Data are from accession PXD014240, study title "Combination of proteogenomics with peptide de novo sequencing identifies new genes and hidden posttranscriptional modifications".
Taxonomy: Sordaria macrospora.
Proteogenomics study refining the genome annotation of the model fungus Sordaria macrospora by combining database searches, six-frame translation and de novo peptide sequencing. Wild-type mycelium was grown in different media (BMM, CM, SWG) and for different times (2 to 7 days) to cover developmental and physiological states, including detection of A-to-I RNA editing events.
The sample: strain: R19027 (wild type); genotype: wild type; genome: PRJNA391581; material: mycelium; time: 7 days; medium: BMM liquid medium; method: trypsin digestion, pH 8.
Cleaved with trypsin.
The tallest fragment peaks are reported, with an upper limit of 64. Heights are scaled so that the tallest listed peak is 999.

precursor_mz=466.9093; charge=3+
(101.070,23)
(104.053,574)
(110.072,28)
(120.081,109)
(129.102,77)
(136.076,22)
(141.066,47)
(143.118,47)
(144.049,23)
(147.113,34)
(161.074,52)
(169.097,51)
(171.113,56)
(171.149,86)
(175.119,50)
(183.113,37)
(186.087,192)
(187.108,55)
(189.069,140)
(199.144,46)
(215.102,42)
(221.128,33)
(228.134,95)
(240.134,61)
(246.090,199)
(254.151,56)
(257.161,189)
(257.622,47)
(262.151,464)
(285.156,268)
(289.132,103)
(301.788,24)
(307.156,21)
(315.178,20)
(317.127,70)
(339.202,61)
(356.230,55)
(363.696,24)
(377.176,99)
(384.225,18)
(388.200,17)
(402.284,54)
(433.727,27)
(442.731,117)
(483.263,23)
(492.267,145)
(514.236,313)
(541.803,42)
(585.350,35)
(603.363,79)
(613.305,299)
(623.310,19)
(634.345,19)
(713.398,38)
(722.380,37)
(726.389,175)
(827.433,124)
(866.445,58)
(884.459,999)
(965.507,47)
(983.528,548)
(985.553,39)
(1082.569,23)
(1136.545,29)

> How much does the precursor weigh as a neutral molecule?
From (m/z − 1.00728) × 3 we get 1397.706 Da.

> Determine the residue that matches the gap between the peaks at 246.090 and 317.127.
gap=71.037; residue=alanine (A); residue mass=71.037

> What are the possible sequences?
#1 MGGAVVGTLVHDSR, almost certain

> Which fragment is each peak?
Imm-M = 104.053, Imm-H = 110.072, int AV-28 = 143.118, a2 = 161.074, int AV = 171.113, int VV-28 = 171.149, y1 = 175.119, int GGA = 186.087, b2 = 189.069, int VV = 199.144, int GAV = 228.134, b3 = 246.090, y4^2 = 257.622, y2 = 262.151, int GGAV = 285.156, a4 = 289.132, y5^2 = 307.156, b4 = 317.127, y6^2 = 363.696, y3 = 377.176, y8-18^2 = 433.727, y8^2 = 442.731, y9-18^2 = 483.263, y9^2 = 492.267, y4 = 514.236, y10^2 = 541.803, y5 = 613.305, y13^2 = 634.345, y6 = 726.389, y7 = 827.433, y8-18 = 866.445, y8 = 884.459, y9-18 = 965.507, y9 = 983.528

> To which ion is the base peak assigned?
The peak at m/z 884.459 is assigned to y8, which represents the last 8 residues (GTLVHDSR), charge 1+.

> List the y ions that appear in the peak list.
y1, y2, y3, y4, y5, y6, y7, y8, y9, y10 and y13.

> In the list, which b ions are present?
b2, b3 and b4.